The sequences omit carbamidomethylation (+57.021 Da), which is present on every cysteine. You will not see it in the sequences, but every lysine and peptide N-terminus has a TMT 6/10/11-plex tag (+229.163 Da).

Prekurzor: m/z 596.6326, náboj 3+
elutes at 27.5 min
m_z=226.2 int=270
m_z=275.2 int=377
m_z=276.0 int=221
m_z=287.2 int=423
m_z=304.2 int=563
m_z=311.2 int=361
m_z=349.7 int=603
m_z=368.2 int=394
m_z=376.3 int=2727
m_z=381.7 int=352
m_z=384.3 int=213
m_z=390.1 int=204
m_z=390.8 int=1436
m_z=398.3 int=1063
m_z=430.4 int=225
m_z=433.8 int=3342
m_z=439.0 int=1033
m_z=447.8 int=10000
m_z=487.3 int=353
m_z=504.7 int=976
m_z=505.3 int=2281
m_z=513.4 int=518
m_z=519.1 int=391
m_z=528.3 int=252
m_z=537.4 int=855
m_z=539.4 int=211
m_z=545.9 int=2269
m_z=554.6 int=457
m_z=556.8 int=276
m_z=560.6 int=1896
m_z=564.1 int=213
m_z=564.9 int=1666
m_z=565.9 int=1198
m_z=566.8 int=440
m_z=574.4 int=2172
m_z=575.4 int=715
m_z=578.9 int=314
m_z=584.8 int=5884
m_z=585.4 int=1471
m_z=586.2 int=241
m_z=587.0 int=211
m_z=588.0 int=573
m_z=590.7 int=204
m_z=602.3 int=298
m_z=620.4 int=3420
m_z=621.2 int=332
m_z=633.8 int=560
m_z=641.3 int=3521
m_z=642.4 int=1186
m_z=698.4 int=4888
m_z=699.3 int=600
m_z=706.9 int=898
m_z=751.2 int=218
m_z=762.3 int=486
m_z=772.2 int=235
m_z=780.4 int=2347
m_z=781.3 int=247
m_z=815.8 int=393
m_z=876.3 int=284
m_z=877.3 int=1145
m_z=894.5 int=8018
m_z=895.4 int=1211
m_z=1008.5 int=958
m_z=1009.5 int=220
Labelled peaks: y1 +K = 376.3 | y2 +E = 505.3 | y3 +N[Deamidated] = 620.4 | y4 +C = 780.4 | y4++ = 390.8 | y5 +N = 894.5 | y7++ +PV = 545.9 | y8++ +G = 574.4 | b1 +G = 287.2 | b2 +P = 384.3 | b4 +PC = 641.3 | b5 +G = 698.4 | b6++ +P = 398.3 | b7++ +V = 447.8 | b8 +N = 1008.5 | b8++ = 504.7 | b9++ +C = 584.8 | b11++ +N[Deamidated]E = 706.9 | y2-H2O = 487.3 | y3-H2O = 602.3 | y5-NH3 = 877.3 | b7-H2O++ = 439.0 | y3 iso1 = 621.2 | b5 iso1 = 699.3 | y4 iso1 = 781.3 | y5 iso1 = 895.4 | b8 iso1 = 1009.5
ID: GPPCGPVNCN[Deamidated]EK
Certainty: 99%
Calculated monoisotopic mass: 1786.8748 Da
Mass error: +0.7 ppm
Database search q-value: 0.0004
Protein: Proteasome activator complex subunit 1 (PSME1, Q06323)
Protein positions: 98-109
Taxon: Homo sapiens
Precursor neutral mass: 1786.876 Da

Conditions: The sample is from Homo sapiens. Conditions of this sample: run type: fraction series; strain: Jurkat; material: cells; health: T-cell acute lymphoblastic leukemia cell line; time: 4 hours; tmt channels: vehicle (DMSO) x3, ALV1 1 µM, ALV2 1 µM; fraction: 3. Protein cleavage by trypsin. Instrument and fragmentation method: Orbitrap Fusion Lumos, CID. Fragments were measured at unit resolution, so match them within 0.5 m/z.